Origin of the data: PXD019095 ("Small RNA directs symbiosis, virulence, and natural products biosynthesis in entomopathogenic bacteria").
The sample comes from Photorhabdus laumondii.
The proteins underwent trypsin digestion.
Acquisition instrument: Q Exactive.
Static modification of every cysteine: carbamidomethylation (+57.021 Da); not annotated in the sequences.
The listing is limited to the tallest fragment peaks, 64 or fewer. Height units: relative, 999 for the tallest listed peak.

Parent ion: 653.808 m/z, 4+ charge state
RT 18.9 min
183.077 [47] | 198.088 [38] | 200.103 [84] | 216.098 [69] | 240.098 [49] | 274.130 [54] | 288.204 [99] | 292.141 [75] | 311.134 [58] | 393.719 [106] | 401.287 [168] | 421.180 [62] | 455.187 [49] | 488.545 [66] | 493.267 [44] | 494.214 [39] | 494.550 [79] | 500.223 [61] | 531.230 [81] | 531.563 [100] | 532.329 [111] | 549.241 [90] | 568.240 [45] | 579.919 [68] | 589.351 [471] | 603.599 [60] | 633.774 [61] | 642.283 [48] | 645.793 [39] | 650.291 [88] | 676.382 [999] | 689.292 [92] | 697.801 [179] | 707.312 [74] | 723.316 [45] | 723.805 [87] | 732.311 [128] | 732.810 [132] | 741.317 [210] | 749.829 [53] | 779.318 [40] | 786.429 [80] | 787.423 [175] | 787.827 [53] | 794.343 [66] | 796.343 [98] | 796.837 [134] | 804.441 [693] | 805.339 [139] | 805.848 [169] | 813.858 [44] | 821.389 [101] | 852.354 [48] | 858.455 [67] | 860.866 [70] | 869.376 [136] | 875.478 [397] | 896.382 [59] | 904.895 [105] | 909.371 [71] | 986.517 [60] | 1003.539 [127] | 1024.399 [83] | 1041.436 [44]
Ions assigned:
  288.204 y(2)
  401.287 y(3)
  532.329 y(4)
  589.351 y(5)
  676.382 y(6)
  804.441 y(7)
  875.478 y(8)
  1003.539 y(9)
  292.141 b(3)
  421.180 b(4)
  549.241 b(5)
  650.291 b(6)
  707.312 b(7)
  794.343 b(8)
  909.371 b(9)
  455.187 b(9)^2+
  1024.399 b(10)
  633.774 b(12)^2+
  697.801 b(13)^2+
  741.317 b(14)^2+
  494.550 b(14)^3+
  805.339 b(15)^2+
  869.376 b(16)^2+
  579.919 b(16)^3+
  904.895 b(17)^2+
  603.599 b(17)^3+
  786.429 y(7)-H2O
  393.719 y(7)-H2O^2+
  858.455 y(8)-NH3
  986.517 y(9)-NH3
  493.267 y(9)-H2O^2+
  274.130 b(3)-H2O
  531.230 b(5)-H2O
  568.240 b(11)-NH3^2+
  732.311 b(14)-H2O^2+
  732.810 b(14)-NH3^2+
  796.343 b(15)-H2O^2+
  796.837 b(15)-NH3^2+
  860.866 b(16)-NH3^2+
  896.382 b(17)-NH3^2+
  198.088 internal-QS-H2O
  200.103 internal-QA
  216.098 internal-QS
  805.848 b(15)^2+ M+1
Interpretation: GPHEQTGSDDKNQSQQAQSGMLLR
ID confidence: 0.99
Mods: none | Formula: C104H170N36O41S | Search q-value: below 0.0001 | Source protein: Poly(A) polymerase I (pcnB, A0A6L9JUY3) | Taxon: Photorhabdus laumondii